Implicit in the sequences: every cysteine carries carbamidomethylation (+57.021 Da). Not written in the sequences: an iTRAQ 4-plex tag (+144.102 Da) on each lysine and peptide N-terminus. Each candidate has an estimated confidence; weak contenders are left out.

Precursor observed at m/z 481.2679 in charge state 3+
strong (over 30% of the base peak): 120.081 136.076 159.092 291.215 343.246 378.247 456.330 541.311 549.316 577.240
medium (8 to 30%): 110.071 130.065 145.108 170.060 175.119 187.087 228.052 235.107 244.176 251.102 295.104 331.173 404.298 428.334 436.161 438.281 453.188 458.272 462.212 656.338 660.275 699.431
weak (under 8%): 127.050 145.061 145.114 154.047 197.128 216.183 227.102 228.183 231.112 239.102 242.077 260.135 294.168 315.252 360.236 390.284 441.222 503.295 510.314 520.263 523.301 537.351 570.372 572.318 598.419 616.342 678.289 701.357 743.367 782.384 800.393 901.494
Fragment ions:
ion	m/z
y1	291.215
y2	378.247
y3	541.311
y4	656.338
y5	743.367
y6	800.393
b1	244.176
b2	343.246
b3	456.330
b5	699.431
b7	901.494
y2-H2O	360.236
y3-H2O	523.301
y6-H2O	782.384
a1	216.183
a2	315.252
a3	428.334
internal GS-H2O	127.050
internal GS	145.061
internal YS	251.102
Imm-Y	136.076
Imm-W	159.092
cleaved tag	145.108
Potential peptides: {"VVLWGSDYSK": 0.99}
Modifications: only the fixed ones
Elemental formula: C62[13C]6H104N14[15N]2O18
Precursor mass error: -2.6 ppm
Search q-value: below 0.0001
Source protein: Echinoderm microtubule-associated protein-like 2 (Eml2, Q7TNG5)
Protein positions: 318-327
Organism: Mus musculus
Neutral mass: 1440.782 Da

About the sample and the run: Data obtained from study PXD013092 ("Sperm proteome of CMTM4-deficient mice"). The biological source of the sample is Mus musculus. Sample details: material: sperm; itraq mix: Cmtm4 knockout and wild type. The enzyme used for digestion was trypsin. Instrument | Q Exactive.